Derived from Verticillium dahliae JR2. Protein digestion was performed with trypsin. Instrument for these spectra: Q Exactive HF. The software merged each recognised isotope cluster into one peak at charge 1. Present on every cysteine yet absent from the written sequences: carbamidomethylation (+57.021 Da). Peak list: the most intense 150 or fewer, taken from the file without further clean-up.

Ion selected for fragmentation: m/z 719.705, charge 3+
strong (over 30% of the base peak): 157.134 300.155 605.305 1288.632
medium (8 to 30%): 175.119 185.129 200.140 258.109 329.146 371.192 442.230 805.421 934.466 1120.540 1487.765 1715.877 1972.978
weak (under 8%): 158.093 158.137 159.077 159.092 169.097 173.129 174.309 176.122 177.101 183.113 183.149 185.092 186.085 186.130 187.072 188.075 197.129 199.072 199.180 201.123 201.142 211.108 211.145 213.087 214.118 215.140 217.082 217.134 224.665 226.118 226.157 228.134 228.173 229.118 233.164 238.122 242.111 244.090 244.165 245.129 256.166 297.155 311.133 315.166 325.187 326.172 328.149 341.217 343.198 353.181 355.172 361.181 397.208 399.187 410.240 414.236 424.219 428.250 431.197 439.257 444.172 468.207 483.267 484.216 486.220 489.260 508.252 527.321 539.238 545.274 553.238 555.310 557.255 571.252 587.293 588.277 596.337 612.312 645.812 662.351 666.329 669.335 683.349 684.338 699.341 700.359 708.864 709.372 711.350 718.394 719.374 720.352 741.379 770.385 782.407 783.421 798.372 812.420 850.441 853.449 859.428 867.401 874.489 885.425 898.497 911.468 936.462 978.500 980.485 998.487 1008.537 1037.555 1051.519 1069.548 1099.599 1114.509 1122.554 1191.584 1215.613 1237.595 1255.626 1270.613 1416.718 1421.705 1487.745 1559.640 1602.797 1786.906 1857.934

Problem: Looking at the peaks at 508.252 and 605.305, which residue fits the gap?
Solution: Difference 97.053, in line with proline (P) (residue mass 97.053).

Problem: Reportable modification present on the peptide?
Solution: Negative.

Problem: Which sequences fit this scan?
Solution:
1. AIDAALDAKPAWESLPFADR, confident, 99%

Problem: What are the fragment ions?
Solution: 1288.63 = y11; 605.31 = y5; 300.16 = b3; 157.13 = a2; 805.42 = y7; 258.11 = internal DAA; 371.19 = b4; 1972.98 = y18; 442.23 = b5; 200.14 = internal AK; 185.13 = b2; 934.47 = y8; 175.12 = y1; 1120.54 = y9; 1715.88 = y15; 1487.77 = y13; 1602.80 = y14; 1786.91 = y16; 708.86 = y12^2; 187.07 = internal DA; 229.12 = internal ID; 484.22 = internal PAWE; 1857.93 = y17; 1191.58 = y10; 159.09 = Imm-W; 343.20 = a4; 508.25 = y4; 315.17 = internal DAK; 414.24 = a5; 588.28 = y5-NH3; 555.31 = b6; 211.15 = internal LP; 256.17 = internal AAL; 183.15 = internal LP-CO; 684.34 = internal PAWESL; 169.10 = internal PA; 158.14 = a2 13C; 361.18 = y3; 1416.72 = y12; 159.08 = internal DA-CO; 201.12 = internal SL; 700.36 = y12-NH3^2; 1270.61 = y11-H2O; 217.13 = internal PF-CO; 353.18 = b4-H2O; 741.38 = b8; 245.13 = internal PF; 1037.56 = b11; 158.09 = y1-NH3; 1421.71 = b14-H2O; 711.35 = b14-H2O^2; 587.29 = y5-H2O; 571.25 = internal PAWES; 183.11 = internal SL-H2O; 527.32 = a6; 428.25 = internal LDAK; 173.13 = internal SL-CO; 424.22 = b5-H2O; 186.13 = b2 13C; 199.07 = internal ES-H2O; 226.16 = internal KP; 201.14 = internal AK 13C; 217.08 = internal ES; 188.08 = internal DA 13C; 176.12 = y1 13C

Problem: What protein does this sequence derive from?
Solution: Multifunctional fusion protein (VDGE_03218, A0A444RJ62), residues 133 to 152; number of other genes with the same peptide: 1.

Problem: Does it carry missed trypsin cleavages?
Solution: No, none.

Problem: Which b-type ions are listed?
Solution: b2, b3, b4, b5, b6, b8 and b11.

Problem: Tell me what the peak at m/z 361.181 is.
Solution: The annotation at m/z 361.181 is y3, which stands for the last 3 residues (ADR), charge 1+.